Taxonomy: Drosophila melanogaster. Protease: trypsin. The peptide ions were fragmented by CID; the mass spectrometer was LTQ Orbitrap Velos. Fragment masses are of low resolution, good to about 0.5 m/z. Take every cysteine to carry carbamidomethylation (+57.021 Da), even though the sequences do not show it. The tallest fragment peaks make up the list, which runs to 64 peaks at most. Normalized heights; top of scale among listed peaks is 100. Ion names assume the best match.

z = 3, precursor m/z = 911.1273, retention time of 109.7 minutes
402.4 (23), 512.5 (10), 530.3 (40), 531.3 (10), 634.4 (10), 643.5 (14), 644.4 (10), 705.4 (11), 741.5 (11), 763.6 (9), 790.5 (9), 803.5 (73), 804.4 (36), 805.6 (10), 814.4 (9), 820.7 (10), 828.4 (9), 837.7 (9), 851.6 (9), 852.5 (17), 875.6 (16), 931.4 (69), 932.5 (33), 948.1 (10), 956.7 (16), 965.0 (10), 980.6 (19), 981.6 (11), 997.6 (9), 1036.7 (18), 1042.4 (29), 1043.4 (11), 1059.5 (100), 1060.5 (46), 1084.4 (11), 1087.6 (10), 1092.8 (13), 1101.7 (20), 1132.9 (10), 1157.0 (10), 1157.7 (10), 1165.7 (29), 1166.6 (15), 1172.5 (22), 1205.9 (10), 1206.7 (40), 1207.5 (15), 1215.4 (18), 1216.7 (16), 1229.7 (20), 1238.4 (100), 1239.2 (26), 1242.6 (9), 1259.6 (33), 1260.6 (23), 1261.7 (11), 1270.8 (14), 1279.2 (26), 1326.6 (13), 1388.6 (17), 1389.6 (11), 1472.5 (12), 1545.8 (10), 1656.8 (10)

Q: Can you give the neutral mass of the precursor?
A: Take the m/z, subtract 1.00728, multiply what remains by 3, and you get 2730.360 Da.

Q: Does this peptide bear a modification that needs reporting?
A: The answer is no.

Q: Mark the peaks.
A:
530.3	y4
531.3	y4 isotope
634.4	b6-NH3
643.5	y5
705.4	b7-NH3
803.5	y6
804.4	y6 isotope
852.5	b8-NH3
931.4	y7
932.5	y7 isotope
965.0	b17++
997.6	b9
1059.5	y8
1060.5	y8 isotope
1084.4	b10
1101.7	b19++
1165.7	b20++
1172.5	y9
1215.4	b21++
1238.4	y21++
1242.6	y10-NH3
1259.6	y10
1260.6	y10 isotope
1279.2	b22++
1326.6	b12-NH3
1388.6	y11
1389.6	y11 isotope

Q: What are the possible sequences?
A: QKPPTVAFQSCVESLQQCLQVQR (confident)